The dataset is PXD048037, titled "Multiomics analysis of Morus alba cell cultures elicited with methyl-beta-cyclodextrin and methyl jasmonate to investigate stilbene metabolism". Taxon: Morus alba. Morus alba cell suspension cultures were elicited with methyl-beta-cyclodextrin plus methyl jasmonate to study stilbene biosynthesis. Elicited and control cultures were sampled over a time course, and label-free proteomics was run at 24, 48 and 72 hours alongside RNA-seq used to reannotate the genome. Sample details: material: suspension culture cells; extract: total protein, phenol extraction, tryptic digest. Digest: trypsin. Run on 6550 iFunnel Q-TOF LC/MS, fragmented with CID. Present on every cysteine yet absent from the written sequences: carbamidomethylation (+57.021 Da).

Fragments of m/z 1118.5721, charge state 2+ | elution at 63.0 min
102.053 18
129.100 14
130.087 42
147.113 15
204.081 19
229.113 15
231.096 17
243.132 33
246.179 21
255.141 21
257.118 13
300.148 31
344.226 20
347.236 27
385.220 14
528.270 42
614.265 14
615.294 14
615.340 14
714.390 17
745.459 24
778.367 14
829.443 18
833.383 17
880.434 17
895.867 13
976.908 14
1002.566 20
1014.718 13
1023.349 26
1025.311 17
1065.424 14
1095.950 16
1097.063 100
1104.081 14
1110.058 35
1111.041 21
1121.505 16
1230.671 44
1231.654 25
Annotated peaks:
130.087: y1-NH3
147.113: y1
243.132: b2
246.179: y2
528.270: b5
615.294: b6
745.459: y6
778.367: b7
1002.566: y8
1110.058: precursor-NH3++
1121.505: b10
1230.671: y10
Peptide candidates:
* LEGVESYDIDIEQQK[Carbamyl]VTVK (prob. 85%)
Modifications: carbamylation on K15 | Monoisotopic mass: 2235.1271 Da | Precursor mass error: +1.2 ppm | Bonds covered: 10 of 18 | Protein: Copper transport protein ATOX1 (L484_018316, W9QGD7) | Location: 27-45 | Order not fixed by the main ion series: L1-E2, G3-E5, D8-I9, E12-Q13, Q14-T17